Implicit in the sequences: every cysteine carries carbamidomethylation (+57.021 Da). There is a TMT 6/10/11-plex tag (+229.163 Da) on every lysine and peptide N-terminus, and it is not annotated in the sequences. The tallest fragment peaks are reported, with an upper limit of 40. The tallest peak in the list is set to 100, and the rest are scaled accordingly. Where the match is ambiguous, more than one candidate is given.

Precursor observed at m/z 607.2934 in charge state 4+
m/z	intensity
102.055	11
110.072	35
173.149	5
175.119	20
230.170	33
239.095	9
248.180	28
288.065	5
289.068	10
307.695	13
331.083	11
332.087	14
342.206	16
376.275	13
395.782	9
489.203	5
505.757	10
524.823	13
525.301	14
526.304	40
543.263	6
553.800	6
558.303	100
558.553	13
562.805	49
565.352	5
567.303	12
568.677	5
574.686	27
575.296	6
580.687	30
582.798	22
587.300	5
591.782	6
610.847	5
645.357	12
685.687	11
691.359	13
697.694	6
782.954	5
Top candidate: RVES[+79.9663]EES[+79.9663]GDEEGKK - very high, 99%
Mods: phosphorylation on S4 and phosphorylation on S7
Mass error: +2.5 ppm
Matched intensity: 22%
Bonds covered: 5 of 13
Measured neutral mass: 2425.144 Da
Stretches of unproven order: R1-E3, S4-S7, G8-D9, G12-K13
Ion assignments: 102.055 (imm E) | 230.170 (cleaved tag) | 307.695 (b3²⁺) | 342.206 (b4-H3PO4²⁺) | 376.275 (y1) | 395.782 (y3²⁺) | 524.823 (y5²⁺) | 582.798 (precursor-H3PO4⁴⁺) | 610.847 (y7²⁺) | 645.357 (y8-H3PO4²⁺)

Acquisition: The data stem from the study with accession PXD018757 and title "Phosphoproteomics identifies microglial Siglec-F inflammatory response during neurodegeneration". In terms of species, the sample is from Mus musculus. Experimental condition: method: TMT labelled, phosphopeptide enrichment, LC-MS/MS. Peptides were produced with trypsin as the protease. Fragmentation used: HCD.